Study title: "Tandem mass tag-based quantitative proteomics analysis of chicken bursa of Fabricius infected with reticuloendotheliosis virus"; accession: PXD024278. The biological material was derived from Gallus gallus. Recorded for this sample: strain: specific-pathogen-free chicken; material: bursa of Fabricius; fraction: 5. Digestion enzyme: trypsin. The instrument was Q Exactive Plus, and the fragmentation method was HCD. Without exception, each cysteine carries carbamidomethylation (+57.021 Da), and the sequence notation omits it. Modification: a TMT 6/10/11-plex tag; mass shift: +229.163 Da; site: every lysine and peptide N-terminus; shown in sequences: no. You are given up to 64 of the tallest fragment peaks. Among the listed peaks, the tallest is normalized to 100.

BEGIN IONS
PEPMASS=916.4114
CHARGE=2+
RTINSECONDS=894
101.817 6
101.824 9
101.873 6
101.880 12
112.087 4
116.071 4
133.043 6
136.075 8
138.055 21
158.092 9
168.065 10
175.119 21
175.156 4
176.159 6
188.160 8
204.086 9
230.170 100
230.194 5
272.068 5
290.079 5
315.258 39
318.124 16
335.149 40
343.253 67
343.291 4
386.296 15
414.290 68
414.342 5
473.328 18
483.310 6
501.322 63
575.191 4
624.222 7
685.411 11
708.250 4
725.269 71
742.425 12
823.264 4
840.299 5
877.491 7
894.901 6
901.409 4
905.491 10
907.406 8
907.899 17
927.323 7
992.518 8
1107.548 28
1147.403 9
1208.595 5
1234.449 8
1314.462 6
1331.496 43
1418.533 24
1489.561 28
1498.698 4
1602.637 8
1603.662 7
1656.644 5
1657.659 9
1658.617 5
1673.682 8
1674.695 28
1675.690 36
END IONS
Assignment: LASPSGYSDTCECR [confident]
Modifications: only the fixed ones
Theoretical neutral mass: 1830.8079 Da
Precursor error: +0.2 ppm
Explained intensity: 78%
Backbone bonds with an ion: 12 of 13
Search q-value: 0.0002
Protein: E3 ubiquitin-protein ligase (DTX2, A0A3Q2TTJ2)
Residues: 412-425
Protein's organism: Gallus gallus
Measured neutral mass: 1830.808 Da
Order not fixed by the main ion series: C11-E12
Fragment assignments: 112.087 immonium R-NH3 | 133.043 immonium C(cam) | 136.075 immonium Y | 158.092 y1-NH3 | 175.119 y1 | 230.170 cleaved tag | 272.068 internal-CE-H2O | 290.079 internal-CE | 315.258 a1 | 318.124 y2-NH3 | 335.149 y2 | 343.253 b1 | 386.296 a2 | 414.290 b2 | 473.328 a3 | 483.310 b3-H2O | 501.322 b3 | 624.222 y4 | 685.411 b5 | 708.250 y5-NH3 | 725.269 y5 | 742.425 b6 | 823.264 y6-NH3 | 840.299 y6 | 877.491 a7 | 905.491 b7 | 907.406 precursor-H2O 2+ | 907.899 precursor-NH3 2+ | 927.323 y7 | 992.518 b8 | 1107.548 b9 | 1147.403 y9 | 1208.595 b10 | 1234.449 y10 | 1314.462 y11-NH3 | 1331.496 y11 | 1418.533 y12 | 1489.561 y13